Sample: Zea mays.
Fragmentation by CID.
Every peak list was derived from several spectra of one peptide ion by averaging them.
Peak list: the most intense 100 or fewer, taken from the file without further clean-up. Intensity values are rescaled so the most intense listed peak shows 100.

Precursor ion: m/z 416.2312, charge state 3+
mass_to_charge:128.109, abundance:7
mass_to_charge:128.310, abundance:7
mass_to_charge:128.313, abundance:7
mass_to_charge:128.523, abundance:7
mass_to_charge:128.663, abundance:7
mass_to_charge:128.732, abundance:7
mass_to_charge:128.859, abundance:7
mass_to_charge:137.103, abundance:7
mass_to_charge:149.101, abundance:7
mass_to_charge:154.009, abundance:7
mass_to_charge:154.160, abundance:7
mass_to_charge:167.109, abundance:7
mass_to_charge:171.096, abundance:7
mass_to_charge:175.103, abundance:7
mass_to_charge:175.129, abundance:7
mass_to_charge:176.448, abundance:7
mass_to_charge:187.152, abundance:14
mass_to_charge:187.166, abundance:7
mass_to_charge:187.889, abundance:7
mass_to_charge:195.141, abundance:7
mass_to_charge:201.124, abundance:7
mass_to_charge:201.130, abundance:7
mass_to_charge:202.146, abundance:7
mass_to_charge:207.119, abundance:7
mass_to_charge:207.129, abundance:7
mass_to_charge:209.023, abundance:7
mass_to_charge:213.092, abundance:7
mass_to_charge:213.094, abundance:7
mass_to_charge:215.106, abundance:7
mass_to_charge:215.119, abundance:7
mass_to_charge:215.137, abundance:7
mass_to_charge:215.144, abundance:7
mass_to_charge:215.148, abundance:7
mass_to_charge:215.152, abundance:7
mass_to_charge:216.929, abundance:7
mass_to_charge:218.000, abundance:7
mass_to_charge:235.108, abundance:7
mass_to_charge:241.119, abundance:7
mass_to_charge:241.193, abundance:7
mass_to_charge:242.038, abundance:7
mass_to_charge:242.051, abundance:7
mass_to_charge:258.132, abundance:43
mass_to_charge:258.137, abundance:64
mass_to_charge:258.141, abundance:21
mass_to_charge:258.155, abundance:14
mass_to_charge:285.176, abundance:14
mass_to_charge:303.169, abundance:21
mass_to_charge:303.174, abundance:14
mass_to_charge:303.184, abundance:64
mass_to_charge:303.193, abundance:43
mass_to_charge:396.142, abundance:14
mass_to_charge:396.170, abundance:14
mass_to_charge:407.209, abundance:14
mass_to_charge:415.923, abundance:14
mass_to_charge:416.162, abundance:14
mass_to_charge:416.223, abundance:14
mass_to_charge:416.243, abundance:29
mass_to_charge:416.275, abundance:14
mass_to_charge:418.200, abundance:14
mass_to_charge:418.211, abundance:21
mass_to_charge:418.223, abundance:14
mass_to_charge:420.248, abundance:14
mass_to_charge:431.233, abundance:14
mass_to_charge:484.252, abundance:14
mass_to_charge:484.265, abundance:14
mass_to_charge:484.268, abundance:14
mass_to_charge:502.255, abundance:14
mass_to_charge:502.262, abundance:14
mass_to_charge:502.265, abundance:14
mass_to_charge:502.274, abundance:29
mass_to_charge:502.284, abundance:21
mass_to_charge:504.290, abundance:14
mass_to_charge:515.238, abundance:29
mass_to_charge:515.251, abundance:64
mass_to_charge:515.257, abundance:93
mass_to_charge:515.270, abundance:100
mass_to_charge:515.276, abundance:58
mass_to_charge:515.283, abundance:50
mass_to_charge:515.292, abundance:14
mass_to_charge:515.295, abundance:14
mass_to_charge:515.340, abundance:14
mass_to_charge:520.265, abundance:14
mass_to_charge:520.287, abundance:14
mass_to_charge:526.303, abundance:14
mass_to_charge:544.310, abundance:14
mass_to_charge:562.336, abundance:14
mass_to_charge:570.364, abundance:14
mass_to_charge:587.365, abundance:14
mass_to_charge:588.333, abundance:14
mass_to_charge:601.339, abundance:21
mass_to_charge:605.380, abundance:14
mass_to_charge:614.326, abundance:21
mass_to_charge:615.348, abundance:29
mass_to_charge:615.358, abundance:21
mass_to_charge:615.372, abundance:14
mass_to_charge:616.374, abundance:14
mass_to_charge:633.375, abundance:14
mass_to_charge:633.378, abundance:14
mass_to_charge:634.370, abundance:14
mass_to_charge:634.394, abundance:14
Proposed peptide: TILSFAVPDQR (prob. 99%)
Share of listed intensity explained: 16%
Bonds covered: 6 of 10
Order taken from the database: T1-I2, L3-F5, Q10-R11
Assignments: 515.257 y4, 258.132 y4^2+, 615.348 b6-18, 614.326 y5, 303.174 y2, 418.200 y3, 544.310 b5-18, 562.336 b5, 633.375 b6, 215.137 b2